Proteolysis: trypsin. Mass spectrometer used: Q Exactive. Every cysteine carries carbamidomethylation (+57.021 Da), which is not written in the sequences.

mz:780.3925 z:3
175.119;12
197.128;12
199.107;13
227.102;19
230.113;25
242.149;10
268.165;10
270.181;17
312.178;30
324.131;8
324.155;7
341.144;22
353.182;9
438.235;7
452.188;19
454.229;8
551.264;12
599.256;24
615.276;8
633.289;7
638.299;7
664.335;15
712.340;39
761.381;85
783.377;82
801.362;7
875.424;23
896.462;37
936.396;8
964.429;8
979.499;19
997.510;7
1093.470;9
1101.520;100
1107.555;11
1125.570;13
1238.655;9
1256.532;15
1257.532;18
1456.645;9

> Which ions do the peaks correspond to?
438.235 = y3+ +YQK; 664.335 = y5+ +PE; 761.381 = y6+ +P; 875.424 = y7+ +N; 1101.520 = y9+ +PE; 551.264 = y9++; 324.131 = b3+ +DAH; 452.188 = b4+ +Q; 599.256 = b5+ +F; 712.340 = b6+ +L; 783.377 = b7+ +A; 896.462 = b8+ +I; 997.510 = b9+ +T; 1125.570 = b10+ +Q; 1238.655 = b11+ +I; 324.155 = y5-NH3++; 979.499 = b9-H2O+; 1107.555 = b10-H2O+; 199.107 = PE-CO internal; 227.102 = PE internal; 230.113 = TQ internal; 242.149 = QI internal; 341.144 = PEN internal; 454.229 = IPEN internal; 615.276 = PPEYQ internal

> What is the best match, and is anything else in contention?
1) DAHQFLAITQIPENPPEYQK 0.99

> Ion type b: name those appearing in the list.
b3, b4, b5, b6, b7, b8, b9, b10 and b11.

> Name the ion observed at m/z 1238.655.
m/z: 1238.655 | Ion: b11+ | Description: the first 11 residues (DAHQFLAITQI), charge 1+